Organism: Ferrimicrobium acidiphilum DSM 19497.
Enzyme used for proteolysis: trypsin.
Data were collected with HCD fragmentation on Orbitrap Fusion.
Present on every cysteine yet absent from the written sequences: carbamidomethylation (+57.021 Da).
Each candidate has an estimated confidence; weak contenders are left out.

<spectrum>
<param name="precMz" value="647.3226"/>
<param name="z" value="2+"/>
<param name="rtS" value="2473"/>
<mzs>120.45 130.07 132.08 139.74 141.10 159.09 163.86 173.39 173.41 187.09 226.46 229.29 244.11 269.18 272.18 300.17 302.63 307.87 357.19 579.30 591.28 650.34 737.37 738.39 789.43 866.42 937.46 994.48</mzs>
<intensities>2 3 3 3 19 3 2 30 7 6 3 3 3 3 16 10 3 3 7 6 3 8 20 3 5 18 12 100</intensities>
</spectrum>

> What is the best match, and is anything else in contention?
LWGAESAAFWR
Match probability: 99%
Not ruled out: none close

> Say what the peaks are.
579.30 = y4, 650.34 = y5 +A, 737.37 = y6 +S, 866.42 = y7 +E, 937.46 = y8 +A, 994.48 = y9 +G, 300.17 = b2 +LW, 357.19 = b3 +G, 272.18 = a2, 244.11 = int WG, 159.09 = immonium W

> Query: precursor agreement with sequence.
The calculated m/z is 647.3224, so the error is +0.3 ppm.

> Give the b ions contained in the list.
b2 and b3.